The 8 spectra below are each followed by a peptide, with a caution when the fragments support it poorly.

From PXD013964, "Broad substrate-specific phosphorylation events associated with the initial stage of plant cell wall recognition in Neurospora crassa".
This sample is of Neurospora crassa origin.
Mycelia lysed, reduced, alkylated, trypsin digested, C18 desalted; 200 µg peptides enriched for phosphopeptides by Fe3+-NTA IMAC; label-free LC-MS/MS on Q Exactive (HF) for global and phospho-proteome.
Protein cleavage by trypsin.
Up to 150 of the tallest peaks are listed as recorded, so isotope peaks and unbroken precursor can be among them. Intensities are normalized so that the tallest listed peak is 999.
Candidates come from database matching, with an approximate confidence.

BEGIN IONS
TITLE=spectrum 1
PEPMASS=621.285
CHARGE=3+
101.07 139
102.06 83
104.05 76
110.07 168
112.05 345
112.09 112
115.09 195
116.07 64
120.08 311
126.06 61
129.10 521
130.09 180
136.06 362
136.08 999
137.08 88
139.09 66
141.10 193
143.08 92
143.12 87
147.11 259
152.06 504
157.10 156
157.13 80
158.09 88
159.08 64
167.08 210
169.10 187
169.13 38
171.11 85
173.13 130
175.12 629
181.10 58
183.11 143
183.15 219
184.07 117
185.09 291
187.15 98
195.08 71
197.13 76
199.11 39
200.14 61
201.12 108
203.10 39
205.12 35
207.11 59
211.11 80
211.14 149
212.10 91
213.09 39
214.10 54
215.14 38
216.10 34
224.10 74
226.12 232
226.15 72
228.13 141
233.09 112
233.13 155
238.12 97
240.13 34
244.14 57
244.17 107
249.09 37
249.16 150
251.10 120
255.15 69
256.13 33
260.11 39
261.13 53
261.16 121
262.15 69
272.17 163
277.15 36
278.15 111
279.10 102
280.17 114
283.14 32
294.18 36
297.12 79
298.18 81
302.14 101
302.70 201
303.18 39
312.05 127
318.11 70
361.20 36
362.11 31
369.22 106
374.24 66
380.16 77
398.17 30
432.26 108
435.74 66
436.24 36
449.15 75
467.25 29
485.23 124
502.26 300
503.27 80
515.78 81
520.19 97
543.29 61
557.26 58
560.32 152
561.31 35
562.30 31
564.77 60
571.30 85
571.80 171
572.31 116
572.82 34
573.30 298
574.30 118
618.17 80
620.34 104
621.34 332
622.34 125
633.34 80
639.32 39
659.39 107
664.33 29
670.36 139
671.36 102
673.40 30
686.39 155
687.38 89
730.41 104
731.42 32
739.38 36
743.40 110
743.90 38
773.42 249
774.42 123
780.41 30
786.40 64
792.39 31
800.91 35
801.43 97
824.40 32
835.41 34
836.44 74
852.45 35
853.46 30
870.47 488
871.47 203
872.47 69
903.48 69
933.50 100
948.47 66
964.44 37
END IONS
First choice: TMS[Phospho]M[Oxidation]ASTIAPSIAPTER picked at isotope +2
ID confidence: 0.50
Next best: TM[Oxidation]S[Phospho]MASTIAPSIAPTER picked at isotope +2 - 0.30; TMSM[Oxidation]AST[Phospho]IAPSIAPTER picked at isotope +2 - 0.10; TMSM[Oxidation]AS[Phospho]TIAPSIAPTER picked at isotope +2 - 0.05
Localization is not certain.
Organism: Neurospora crassa
Ion assignments, taking the likeliest candidate:
y1: 175.12
y8: 870.47
y4: 502.26
y5: 573.30
y7: 773.42
y8 iso1: 871.47
y6: 686.39
y4-NH3: 485.23
y7 iso1: 774.42
y5 iso1: 574.30
imm(R-NH3): 112.09
b2: 233.09
y5-H2O(2+): 278.15
b5-H3PO4: 520.19
y1-NH3: 158.09
imm(E): 102.06
b5: 618.17
y4 iso1: 503.27
imm(M): 104.05
b4-H3PO4: 449.15
y8 iso2: 872.47
y8(2+): 435.74
y8(2+) iso1: 436.24
y8-H2O: 852.45
y8-H2O iso1: 853.46

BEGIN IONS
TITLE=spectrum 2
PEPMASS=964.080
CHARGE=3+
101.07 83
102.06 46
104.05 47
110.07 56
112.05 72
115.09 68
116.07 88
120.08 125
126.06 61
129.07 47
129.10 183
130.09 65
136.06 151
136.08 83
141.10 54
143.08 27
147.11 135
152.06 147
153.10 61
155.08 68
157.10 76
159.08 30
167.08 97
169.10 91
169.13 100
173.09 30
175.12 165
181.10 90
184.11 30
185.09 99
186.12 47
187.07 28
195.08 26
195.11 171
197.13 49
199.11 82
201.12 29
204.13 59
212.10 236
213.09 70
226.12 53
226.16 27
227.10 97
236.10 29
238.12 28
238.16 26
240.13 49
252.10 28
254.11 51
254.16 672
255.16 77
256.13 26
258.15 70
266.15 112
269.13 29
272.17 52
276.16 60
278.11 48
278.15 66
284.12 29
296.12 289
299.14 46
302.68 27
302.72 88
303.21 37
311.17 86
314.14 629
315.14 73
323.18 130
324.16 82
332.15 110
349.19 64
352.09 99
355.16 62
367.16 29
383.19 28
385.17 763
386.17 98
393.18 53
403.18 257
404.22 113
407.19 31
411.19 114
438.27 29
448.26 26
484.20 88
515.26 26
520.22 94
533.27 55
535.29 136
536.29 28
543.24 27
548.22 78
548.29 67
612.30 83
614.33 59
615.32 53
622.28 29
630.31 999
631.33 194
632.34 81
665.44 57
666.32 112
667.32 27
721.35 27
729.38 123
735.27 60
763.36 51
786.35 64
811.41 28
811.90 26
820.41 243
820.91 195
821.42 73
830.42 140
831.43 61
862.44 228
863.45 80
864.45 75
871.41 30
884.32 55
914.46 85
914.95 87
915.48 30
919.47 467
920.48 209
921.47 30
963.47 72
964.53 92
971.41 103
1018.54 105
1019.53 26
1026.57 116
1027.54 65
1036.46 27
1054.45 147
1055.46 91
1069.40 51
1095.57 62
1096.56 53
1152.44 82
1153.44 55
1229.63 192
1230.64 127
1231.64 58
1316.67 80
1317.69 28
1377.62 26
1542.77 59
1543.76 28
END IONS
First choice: RPS[Phospho]GGSMMGQT[Phospho]PPESPNVGPVMGTTTR picked at isotope +1
ID confidence: 0.65
Next best: RPSGGS[Phospho]MMGQT[Phospho]PPESPNVGPVMGTTTR picked at isotope +1 - 0.35
Localization is not certain.
Organism: Neurospora crassa
Ion assignments, taking the likeliest candidate:
b2: 254.16
int(PES): 314.14
y9: 919.47
int(PES-H2O): 296.12
y16(2+): 820.41
y8: 862.44
y9 iso1: 920.48
y16(2+) iso1: 820.91
y12: 1229.63
y1: 175.12
y5: 535.29
b3-H3PO4: 323.18
y12 iso1: 1230.64
int(PPES): 411.19
y6: 666.32
y10: 1018.54
b10-H3PO4: 971.41
int(PNV): 311.17
imm(Q): 101.07
b11-H3PO4: 1152.44
int(PPE): 324.16
y13: 1316.67
y8 iso1: 863.45
b2 iso1: 255.16
y8 iso2: 864.45
int(PES) iso1: 315.14
y16(2+) iso2: 821.42
b8-H3PO4: 786.35
b7-H2O: 735.27
y15: 1542.77
y12 iso2: 1231.64
b11-H3PO4 iso1: 1153.44
b8: 884.32
y12(2+): 615.32
b10: 1069.40
imm(M): 104.05
int(SPN): 299.14
imm(E): 102.06
int(PPESPN): 622.28
y16-H2O(2+): 811.41
y13 iso1: 1317.69
y5 iso1: 536.29
y6 iso1: 667.32
y10 iso1: 1019.53
y16-H2O(2+) iso1: 811.90

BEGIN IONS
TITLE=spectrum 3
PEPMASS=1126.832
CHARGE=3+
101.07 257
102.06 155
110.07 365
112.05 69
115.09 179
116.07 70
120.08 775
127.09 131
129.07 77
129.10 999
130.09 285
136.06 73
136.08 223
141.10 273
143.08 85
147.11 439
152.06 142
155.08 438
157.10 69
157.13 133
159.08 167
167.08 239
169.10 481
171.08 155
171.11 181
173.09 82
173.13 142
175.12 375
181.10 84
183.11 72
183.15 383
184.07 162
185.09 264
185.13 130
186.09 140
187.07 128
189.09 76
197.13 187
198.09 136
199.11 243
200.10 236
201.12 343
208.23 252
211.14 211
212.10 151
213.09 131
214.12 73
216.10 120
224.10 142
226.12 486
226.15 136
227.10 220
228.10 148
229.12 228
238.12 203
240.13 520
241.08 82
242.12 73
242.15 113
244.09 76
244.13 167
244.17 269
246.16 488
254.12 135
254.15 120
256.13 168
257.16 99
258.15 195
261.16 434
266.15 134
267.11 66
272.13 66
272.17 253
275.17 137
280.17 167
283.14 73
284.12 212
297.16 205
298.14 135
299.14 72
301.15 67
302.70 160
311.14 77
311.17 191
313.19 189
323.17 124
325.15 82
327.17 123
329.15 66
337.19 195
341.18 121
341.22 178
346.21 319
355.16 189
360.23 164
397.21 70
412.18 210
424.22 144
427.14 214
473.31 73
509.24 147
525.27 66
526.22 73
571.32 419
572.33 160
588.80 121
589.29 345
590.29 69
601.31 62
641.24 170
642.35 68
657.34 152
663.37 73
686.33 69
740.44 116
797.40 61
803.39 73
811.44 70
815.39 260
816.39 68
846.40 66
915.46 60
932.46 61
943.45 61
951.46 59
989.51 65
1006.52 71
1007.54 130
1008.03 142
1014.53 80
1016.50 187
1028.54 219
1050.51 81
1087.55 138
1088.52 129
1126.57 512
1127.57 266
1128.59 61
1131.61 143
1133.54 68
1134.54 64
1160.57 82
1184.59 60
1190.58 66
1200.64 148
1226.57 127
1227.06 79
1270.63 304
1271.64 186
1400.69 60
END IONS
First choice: S[Phospho]TTTGPTSLADELSDAVDHEPIQEVDNEAQK picked at isotope +1
ID confidence: 0.30
Next best: STTT[Phospho]GPTSLADELSDAVDHEPIQEVDNEAQK picked at isotope +1 - 0.10; ST[Phospho]TTGPTSLADELSDAVDHEPIQEVDNEAQK picked at isotope +1 - 0.05; STTTGPT[Phospho]SLADELSDAVDHEPIQEVDNEAQK picked at isotope +1 - 0.05; something else - 0.50
Localization is not certain.
Ion assignments, taking the likeliest candidate:
y1-H2O: 129.10
y1: 147.11
imm(H): 110.07
y5: 589.29
y3: 346.21
y11: 1270.63
y1-NH3: 130.09
imm(Q): 101.07
y2-NH3: 258.15
y11 iso1: 1271.64
imm(E): 102.06
b2-H3PO4: 171.08
y2: 275.17
y22(2+): 1226.57
y2-H2O: 257.16
y22(2+) iso1: 1227.06
y7: 803.39
y5 iso1: 590.29
y20(2+): 1133.54
b3-H3PO4: 272.13

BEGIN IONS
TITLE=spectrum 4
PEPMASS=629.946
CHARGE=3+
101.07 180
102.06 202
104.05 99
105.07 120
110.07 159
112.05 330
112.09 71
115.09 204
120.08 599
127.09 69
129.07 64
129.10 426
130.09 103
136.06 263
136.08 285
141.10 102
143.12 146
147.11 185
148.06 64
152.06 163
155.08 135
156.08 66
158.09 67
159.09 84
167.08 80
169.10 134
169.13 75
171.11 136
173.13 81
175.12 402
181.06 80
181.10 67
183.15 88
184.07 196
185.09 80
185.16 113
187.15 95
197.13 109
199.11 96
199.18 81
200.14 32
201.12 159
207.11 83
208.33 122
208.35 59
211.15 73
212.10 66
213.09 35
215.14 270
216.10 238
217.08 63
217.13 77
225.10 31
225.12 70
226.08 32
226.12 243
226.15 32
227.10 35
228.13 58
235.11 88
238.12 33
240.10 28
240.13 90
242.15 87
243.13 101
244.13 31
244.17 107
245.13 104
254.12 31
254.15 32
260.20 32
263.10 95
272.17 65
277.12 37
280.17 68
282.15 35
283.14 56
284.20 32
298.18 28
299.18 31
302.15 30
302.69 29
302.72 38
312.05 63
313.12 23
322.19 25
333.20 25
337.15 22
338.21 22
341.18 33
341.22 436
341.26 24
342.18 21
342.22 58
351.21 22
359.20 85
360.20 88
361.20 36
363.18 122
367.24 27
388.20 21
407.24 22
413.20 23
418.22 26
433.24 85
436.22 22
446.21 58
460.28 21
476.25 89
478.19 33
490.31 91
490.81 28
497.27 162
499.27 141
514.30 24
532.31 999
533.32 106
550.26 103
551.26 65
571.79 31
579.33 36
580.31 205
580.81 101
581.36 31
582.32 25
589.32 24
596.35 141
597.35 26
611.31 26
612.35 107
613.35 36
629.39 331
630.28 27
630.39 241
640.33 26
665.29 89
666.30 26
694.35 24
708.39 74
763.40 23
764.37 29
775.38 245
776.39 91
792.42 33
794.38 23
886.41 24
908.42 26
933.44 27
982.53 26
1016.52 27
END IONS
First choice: no confident match

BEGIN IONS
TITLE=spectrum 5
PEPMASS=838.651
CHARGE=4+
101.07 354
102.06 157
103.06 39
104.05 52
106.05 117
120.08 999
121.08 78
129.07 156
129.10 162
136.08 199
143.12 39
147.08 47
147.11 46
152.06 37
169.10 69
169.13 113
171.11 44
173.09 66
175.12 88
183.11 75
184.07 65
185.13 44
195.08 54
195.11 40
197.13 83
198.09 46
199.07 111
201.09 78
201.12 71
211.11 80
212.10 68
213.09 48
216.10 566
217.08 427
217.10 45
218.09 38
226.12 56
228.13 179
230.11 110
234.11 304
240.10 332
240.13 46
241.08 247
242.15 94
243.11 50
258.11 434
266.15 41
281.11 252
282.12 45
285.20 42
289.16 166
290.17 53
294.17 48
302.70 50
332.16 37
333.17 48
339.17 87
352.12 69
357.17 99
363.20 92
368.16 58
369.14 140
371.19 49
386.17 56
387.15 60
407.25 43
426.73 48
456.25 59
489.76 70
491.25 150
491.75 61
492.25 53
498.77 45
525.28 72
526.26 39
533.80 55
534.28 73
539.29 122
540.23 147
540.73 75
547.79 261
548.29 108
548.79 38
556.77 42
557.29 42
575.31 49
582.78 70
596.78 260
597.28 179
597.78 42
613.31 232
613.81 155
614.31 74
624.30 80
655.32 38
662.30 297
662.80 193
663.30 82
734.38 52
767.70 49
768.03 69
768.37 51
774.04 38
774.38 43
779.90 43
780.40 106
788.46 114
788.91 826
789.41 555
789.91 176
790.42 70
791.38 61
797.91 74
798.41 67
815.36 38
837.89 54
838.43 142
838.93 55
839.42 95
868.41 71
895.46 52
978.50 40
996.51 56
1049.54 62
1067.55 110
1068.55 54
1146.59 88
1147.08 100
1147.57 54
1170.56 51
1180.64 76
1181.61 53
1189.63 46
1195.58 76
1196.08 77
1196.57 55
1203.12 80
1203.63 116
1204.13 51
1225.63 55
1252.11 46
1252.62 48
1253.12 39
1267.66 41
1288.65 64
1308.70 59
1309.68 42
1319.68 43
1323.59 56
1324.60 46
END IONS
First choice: KRGQS[Phospho]GQGAELMPVADRPSTATALQEQEVQS picked at isotope +2
ID confidence: 0.85
Next best: something else - 0.15
Organism: Neurospora crassa
Order taken from the database: K1-R2, G3-E10, P13-L24, Q25-E28
Ion assignments:
y2-H2O: 216.10
int(GAE): 258.11
y2-NH3: 217.08
imm(Q): 101.07
int(GAE-H2O): 240.10
y2: 234.11
b12(2+): 662.30
b11-H3PO4(2+): 547.79
b11(2+): 596.78
b12-H3PO4(2+): 613.31
b12(2+) iso1: 662.80
b11(2+) iso1: 597.28
imm(E): 102.06
b12-H3PO4(2+) iso1: 613.81
b10-H3PO4(2+): 491.25
b10(2+): 540.23
int(PVADR): 539.29
y1: 106.05
b24-H3PO4(2+) iso1: 1203.63
b11-H3PO4(2+) iso1: 548.29
b23-H3PO4(2+) iso1: 1147.08
int(QEV): 357.17
b23-H3PO4(2+): 1146.59
int(QEV-H2O): 339.17
b12(2+) iso2: 663.30
b24-H3PO4(2+): 1203.12
b10(2+) iso1: 540.73
b12-H3PO4(2+) iso2: 614.31
b10-H3PO4(2+) iso1: 491.75
int(QEQ-H2O): 368.16
int(QEQ): 386.17
b12: 1323.59
b10-H3PO4(2+) iso2: 492.25
imm(M): 104.05
b24-H3PO4(2+) iso2: 1204.13
int(GQG): 243.11
int(LQE): 371.19
b9-H3PO4(2+): 426.73
b24(2+) iso1: 1252.62
y3: 333.17
b24(2+): 1252.11
y2-H2O iso1: 217.10
b11(2+) iso2: 597.78
b2: 285.20
b24(2+) iso2: 1253.12
y2-NH3 iso1: 218.09
b11-H3PO4(2+) iso2: 548.79

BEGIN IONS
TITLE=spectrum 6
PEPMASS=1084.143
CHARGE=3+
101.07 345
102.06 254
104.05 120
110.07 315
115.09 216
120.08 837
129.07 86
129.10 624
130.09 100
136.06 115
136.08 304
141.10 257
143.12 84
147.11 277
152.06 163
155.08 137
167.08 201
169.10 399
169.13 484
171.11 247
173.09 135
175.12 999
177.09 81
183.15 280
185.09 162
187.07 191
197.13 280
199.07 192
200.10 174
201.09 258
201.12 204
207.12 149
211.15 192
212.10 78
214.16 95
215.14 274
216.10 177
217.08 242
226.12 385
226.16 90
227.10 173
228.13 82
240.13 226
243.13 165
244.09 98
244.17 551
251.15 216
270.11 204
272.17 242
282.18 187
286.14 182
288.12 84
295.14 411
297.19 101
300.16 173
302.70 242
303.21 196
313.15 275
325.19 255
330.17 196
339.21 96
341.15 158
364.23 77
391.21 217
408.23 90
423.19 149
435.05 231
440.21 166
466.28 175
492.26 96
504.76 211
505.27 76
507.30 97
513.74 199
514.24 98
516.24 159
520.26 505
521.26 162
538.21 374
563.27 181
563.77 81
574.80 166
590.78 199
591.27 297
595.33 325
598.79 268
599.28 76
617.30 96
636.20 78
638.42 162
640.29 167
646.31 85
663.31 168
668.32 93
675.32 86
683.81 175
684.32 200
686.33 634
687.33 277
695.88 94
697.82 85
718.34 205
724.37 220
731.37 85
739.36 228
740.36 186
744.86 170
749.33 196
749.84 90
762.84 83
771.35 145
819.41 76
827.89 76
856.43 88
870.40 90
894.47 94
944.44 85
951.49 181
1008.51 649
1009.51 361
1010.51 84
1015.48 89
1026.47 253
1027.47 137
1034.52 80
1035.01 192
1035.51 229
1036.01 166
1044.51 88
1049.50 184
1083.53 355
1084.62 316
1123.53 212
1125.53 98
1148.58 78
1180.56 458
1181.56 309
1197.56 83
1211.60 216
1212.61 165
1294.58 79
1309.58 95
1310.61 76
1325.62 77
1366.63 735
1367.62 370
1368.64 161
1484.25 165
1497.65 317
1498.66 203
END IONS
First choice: SFREPS[Phospho]PGGEVAESELMGEGDGGGLEEYKR picked at isotope +1
ID confidence: 0.99
Organism: Neurospora crassa
Order taken from the database: S1-R3, S6-S14, E15-L16, G24-L25
Ion assignments:
y1: 175.12
imm(F): 120.08
y13: 1366.63
y9: 1008.51
b6-H3PO4: 686.33
b4: 520.26
y11: 1180.56
y9 iso1: 1009.51
y4: 595.33
y14: 1497.65
y11 iso1: 1181.56
imm(Y): 136.08
b6-H3PO4 iso1: 687.33
b12-H3PO4(2+): 598.79
imm(E): 102.06
b10-H3PO4: 1026.47
y5: 724.37
b3: 391.21
y10: 1123.53
y9(2+): 504.76
int(AES-H2O): 270.11
y14 iso1: 1498.66
y13(2+) iso1: 684.32
y11(2+): 590.78
b10-H3PO4(2+): 513.74
y2: 303.21
y14(2+): 749.33
int(SEL): 330.17
int(GEV): 286.14
b11-H3PO4(2+): 563.27
y8: 951.49
y13(2+): 683.81
y3: 466.28
int(EVA): 300.16
b13-H3PO4(2+): 663.31
int(PGGEV): 440.21
b4 iso1: 521.26
int(PGGE): 341.15
a2: 207.12
b15-H3PO4(2+): 771.35
b10-H3PO4 iso1: 1027.47
imm(M): 104.05
b10-H3PO4(2+) iso1: 514.24
int(GGE): 244.09
b11-H3PO4: 1125.53
a4: 492.26
b5: 617.30
y12: 1309.58
y7: 894.47
y14(2+) iso1: 749.84
y16(2+): 870.40
y12-H2O(2+): 646.31
int(AES): 288.12
y9 iso2: 1010.51
int(GGL): 228.13
int(PGG): 212.10
b13-H3PO4: 1325.62
b12-H3PO4(2+) iso1: 599.28
b16-H3PO4(2+): 827.89

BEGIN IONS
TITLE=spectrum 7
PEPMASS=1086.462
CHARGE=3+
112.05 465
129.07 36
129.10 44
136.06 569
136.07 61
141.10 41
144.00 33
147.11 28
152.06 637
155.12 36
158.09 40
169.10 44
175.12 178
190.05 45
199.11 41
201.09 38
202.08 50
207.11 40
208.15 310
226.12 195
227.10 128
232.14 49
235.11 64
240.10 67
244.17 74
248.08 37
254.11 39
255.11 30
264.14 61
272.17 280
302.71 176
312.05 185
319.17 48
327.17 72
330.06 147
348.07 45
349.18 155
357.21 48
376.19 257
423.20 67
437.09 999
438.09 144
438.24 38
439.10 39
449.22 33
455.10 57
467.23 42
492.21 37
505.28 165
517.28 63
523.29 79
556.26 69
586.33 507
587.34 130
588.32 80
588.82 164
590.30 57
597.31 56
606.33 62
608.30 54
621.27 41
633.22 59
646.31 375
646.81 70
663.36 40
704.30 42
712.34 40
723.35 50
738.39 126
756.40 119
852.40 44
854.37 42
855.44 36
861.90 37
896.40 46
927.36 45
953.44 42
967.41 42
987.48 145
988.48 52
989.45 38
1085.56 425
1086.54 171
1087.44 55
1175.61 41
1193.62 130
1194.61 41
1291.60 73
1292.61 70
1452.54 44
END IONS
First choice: SNT[Phospho]NGSSNGAAPAN[Deamidated]GTPQTSAPPSGVS[Phospho]TPIGSGR
ID confidence: 0.30
Next best: SNT[Phospho]NGSSN[Deamidated]GAAPANGTPQTSAPPSGVS[Phospho]TPIGSGR - 0.25; SNT[Phospho]N[Deamidated]GSSNGAAPANGTPQTSAPPSGVS[Phospho]TPIGSGR - 0.25; something else - 0.20
Ion assignments, taking the likeliest candidate:
y6: 586.33
y13(2+): 646.31
y4: 376.19
y1: 175.12
y6 iso1: 587.34
y13-H3PO4: 1193.62
y8-H3PO4: 756.40
y13: 1291.60
int(TPQ): 327.17
y13(2+) iso1: 646.81
y13 iso1: 1292.61
y13-H3PO4(2+): 597.31
b2: 202.08
y2: 232.14
y3: 319.17
y9: 953.44
y8: 854.37
y1-NH3: 158.09

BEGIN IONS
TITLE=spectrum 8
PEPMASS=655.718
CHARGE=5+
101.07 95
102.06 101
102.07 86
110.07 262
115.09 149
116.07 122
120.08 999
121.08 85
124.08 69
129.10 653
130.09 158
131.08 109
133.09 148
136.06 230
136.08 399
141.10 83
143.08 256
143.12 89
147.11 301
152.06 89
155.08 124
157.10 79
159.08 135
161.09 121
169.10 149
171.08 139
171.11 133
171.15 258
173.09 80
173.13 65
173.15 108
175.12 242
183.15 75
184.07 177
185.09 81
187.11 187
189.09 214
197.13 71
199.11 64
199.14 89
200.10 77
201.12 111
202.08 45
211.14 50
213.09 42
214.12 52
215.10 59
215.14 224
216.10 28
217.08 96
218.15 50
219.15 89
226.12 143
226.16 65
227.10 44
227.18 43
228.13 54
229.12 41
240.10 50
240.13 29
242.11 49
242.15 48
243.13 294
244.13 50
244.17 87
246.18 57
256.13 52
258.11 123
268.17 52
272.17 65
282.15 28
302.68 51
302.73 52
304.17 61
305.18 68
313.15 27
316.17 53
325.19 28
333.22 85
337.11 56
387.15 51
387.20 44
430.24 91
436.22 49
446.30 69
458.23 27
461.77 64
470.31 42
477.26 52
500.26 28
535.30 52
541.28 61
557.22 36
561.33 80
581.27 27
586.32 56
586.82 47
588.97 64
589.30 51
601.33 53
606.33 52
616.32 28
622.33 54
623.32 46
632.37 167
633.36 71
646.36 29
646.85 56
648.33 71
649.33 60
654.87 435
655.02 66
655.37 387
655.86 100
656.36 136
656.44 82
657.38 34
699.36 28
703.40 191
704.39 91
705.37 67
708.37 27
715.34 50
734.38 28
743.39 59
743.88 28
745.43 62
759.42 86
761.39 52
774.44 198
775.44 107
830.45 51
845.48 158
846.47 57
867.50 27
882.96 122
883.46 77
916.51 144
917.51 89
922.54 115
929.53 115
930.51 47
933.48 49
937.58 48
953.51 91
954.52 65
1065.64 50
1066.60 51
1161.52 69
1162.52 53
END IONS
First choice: STSEST[Phospho]PTPTTPAFAATATSAAGAVAAAAADLSVK picked at isotope +2
ID confidence: 0.25
Next best: STSESTPTPTT[Phospho]PAFAATATSAAGAVAAAAADLSVK picked at isotope +2 - 0.20; STSESTPT[Phospho]PTTPAFAATATSAAGAVAAAAADLSVK picked at isotope +2 - 0.20; STS[Phospho]ESTPTPTTPAFAATATSAAGAVAAAAADLSVK picked at isotope +2 - 0.05; something else - 0.30
Localization is not certain.
Ion assignments, taking the likeliest candidate:
imm(F): 120.08
y1-H2O: 129.10
y1: 147.11
y4-NH3(2+): 215.14
b2: 189.09
y8: 774.44
y7: 703.40
y6: 632.37
y1-NH3: 130.09
y9: 845.48
y10: 916.51
b2-H2O: 171.08
b3-H2O: 258.11
a2: 161.09
y8 iso1: 775.44
imm(E): 102.06
y10 iso1: 917.51
imm(F) iso1: 121.08
y3: 333.22
y5: 561.33
int(AAG): 200.10
y6 iso1: 633.36
y4: 446.30
y9 iso1: 846.47
y2: 246.18
int(GAV): 228.13
int(PAF): 316.17
y12-NH3(2+): 535.30
int(AAA): 214.12
b4-H2O: 387.15
int(AVA): 242.15